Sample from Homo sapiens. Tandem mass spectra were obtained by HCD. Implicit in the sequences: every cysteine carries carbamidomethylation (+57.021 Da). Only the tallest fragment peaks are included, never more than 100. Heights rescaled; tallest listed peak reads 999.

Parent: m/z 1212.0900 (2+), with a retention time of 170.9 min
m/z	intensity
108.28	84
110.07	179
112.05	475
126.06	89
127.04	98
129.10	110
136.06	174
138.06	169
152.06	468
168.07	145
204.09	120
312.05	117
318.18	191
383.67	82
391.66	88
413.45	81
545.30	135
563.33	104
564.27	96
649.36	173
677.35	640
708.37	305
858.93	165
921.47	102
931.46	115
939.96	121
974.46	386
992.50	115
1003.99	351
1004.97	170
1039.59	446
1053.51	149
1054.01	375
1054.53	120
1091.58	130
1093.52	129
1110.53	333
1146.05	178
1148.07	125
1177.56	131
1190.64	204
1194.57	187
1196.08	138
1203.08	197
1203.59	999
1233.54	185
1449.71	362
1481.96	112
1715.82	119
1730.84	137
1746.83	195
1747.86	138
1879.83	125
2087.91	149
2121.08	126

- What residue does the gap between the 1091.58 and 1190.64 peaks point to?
  The gap comes to 99.06. The residue that fits is valine (V), residue mass 99.07.

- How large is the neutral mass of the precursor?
  Subtract 1.00728 from the m/z and multiply the result by 2: 2422.165 Da.

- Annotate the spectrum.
  318.18 y3 +NGK | 545.30 y5 +QV | 708.37 y6 +Y | 974.46 y8 +HE | 1233.54 y11 +GSD | 1746.83 y16 | 564.27 b4 | 677.35 b5 +I | 921.47 b7 +PF | 992.50 b8 +A | 1091.58 b9 +V | 1190.64 b10 +V | 1449.71 b13 +GSD | 1715.82 b15 +HE | 939.96 b16²⁺ +Y | 1003.99 b17²⁺ +Q | 1053.51 b18²⁺ +V | 1110.53 b19²⁺ +N | 129.10 y1-H2O | 1203.08 precursor-H2O²⁺ | 1203.59 precursor-NH3²⁺ | 110.07 imm H

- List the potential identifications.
  FREMIPFAVVGSDHEYQVNGK [99%]

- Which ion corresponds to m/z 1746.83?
  The ion y16 accounts for m/z 1746.83: the last 16 residues (PFAVVGSDHEYQVNGK), charge 1+.

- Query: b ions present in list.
  b4, b5, b7, b8, b9, b10, b13, b15, b16, b17, b18 and b19.

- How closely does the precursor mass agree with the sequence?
  Referenced to the computed m/z of 1212.0943, the error is -3.5 ppm.